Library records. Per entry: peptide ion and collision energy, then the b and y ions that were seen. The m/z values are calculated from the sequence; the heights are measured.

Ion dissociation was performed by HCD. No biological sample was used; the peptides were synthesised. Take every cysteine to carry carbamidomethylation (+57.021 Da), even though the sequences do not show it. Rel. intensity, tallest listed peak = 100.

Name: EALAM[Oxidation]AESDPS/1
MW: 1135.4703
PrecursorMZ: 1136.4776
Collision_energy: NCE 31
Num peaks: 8
201.087 46 b2
203.103 72 y2
314.171 63 b3
385.208 83 b4
532.244 96 b5
603.281 100 b6
732.323 48 b7
934.382 33 b9

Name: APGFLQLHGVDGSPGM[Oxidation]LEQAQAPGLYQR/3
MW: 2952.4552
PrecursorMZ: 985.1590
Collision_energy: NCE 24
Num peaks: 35
169.097 1 b2
175.119 5 y1
303.178 7 y2
367.203 4 y6^2
466.241 10 y3
486.271 2 b5
566.299 3 y10^2
640.325 2 b13^2
717.362 2 b15^2
727.414 2 b7
733.399 100 y6
790.880 17 b16^2
804.436 40 y7
837.917 43 y15^2
847.422 19 b17^2
864.473 5 b8
881.433 3 y16^2
909.944 8 y17^2
911.943 24 b18^2
932.495 36 y8
967.457 11 y18^2
975.973 39 b19^2
1003.532 32 y9
1011.491 29 b20^2
1020.562 7 b10
1075.520 30 b21^2
1111.039 55 b22^2
1131.591 24 y10
1135.589 11 b11
1244.618 6 b25^2
1260.633 15 y11
1279.643 32 b13
1291.145 2 y24^2
1326.150 2 b26^2
1373.717 9 y12

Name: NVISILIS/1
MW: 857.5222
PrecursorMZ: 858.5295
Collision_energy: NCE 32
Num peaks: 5
214.119 100 b2
327.203 58 b3
414.235 50 b4
527.319 44 b5
640.403 38 b6

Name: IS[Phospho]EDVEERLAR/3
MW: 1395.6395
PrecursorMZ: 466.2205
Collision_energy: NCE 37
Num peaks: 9
175.119 81 y1
246.156 11 y2
258.174 28 y4^2
322.696 57 y5^2
359.240 16 y3
387.217 19 y6^2
436.751 100 y7^2
494.265 49 y8^2
558.786 26 y9^2

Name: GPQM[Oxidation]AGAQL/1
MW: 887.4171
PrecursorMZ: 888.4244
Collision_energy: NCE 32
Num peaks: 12
155.081 20 b2
260.160 20 y2
283.140 100 b3
388.219 7 y4
430.175 88 b4
459.256 9 y5
501.213 51 b5
558.234 32 b6
606.292 20 y6
629.271 53 b7
757.330 24 b8
831.403 12 y8

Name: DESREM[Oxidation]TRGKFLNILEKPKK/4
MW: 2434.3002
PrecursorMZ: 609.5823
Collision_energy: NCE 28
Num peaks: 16
147.113 64 y1
371.745 18 y6^2
372.261 55 y3
500.355 18 y4
527.588 9 b13^3
565.282 55 b14^3
602.977 27 b15^3
629.398 82 y5
677.314 9 b11^2
688.690 18 b17^3
733.856 36 b12^2
742.482 100 y6
763.739 64 b19^3
790.878 45 b13^2
847.420 27 b14^2
968.483 18 b16^2